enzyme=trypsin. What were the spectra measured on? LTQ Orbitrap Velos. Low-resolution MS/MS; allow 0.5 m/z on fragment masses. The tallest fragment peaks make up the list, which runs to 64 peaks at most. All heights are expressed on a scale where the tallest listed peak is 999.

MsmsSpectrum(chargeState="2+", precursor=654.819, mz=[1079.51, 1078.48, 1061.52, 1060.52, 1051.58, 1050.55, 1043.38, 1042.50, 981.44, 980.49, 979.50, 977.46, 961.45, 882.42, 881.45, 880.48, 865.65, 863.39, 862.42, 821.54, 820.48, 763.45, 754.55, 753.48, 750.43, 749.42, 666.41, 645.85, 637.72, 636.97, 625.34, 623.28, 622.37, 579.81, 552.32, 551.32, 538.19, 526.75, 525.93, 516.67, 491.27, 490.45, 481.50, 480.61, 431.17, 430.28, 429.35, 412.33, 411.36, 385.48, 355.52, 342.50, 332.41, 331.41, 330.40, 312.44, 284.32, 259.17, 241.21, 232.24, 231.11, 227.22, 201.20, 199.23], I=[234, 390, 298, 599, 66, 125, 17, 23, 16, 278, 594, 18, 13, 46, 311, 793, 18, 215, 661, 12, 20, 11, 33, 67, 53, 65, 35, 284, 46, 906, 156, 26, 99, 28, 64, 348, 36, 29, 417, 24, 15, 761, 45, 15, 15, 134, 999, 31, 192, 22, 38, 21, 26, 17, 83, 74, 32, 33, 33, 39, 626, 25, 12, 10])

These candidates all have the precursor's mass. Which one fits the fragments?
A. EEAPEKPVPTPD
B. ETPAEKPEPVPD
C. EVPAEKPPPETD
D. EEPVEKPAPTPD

Select A (EEAPEKPVPTPD).

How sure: 99%
Annotated peaks: 231.11 -> y2 or a2 | 241.21 -> b2-H2O | 259.17 -> b2 | 429.35 -> y4 | 430.28 -> y4 13C | 490.45 -> y9^2+ | 525.93 -> y10^2+ | 538.19 -> b5-H2O | 625.34 -> y6 | 645.85 -> p-H2O^2+ | 666.41 -> b6-H2O | 753.48 -> y7 | 754.55 -> y7 13C | 862.42 -> b8-H2O | 880.48 -> b8 | 881.45 -> b8 13C | 977.46 -> b9 | 979.50 -> y9 | 980.49 -> y9 13C | 1050.55 -> y10 | 1051.58 -> y10 13C | 1060.52 -> b10-H2O | 1078.48 -> b10 | 1079.51 -> b10 13C